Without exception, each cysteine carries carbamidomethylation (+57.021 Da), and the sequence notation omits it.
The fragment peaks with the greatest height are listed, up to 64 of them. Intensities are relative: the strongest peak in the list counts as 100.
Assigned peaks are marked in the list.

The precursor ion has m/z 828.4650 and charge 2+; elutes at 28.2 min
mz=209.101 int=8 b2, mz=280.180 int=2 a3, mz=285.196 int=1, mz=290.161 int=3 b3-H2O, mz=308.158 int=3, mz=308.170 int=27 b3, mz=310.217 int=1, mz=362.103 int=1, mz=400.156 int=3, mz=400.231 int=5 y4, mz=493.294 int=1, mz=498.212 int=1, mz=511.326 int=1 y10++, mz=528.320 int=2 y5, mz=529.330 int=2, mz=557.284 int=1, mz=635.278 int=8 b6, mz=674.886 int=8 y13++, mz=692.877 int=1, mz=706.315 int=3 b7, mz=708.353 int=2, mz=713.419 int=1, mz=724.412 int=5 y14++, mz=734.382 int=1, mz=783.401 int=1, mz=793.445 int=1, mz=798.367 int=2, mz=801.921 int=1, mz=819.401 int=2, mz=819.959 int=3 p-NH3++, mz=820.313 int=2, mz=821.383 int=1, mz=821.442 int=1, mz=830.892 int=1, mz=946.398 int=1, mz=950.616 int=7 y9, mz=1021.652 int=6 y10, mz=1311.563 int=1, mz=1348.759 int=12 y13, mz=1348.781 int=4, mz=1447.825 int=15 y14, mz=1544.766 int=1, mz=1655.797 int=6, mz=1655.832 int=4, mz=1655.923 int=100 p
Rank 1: AHVPDDAPIVLKPGAR [90%]
Modified residues: none
Chemical formula: C74H122N22O21
Calculated monoisotopic mass: 1654.9155 Da
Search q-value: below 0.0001
Protein: Deoxyuridine 5'-triphosphate nucleotidohydrolase (dut, B8GVZ0)
Stretches of unproven order: A1-H2, P4-D6, P8-L11, P13-R16

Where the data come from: Derived from Caulobacter vibrioides NA1000. The sample: strain: NA1000; material: whole cells. The digestion used trypsin. MS/MS acquired on timsTOF Pro.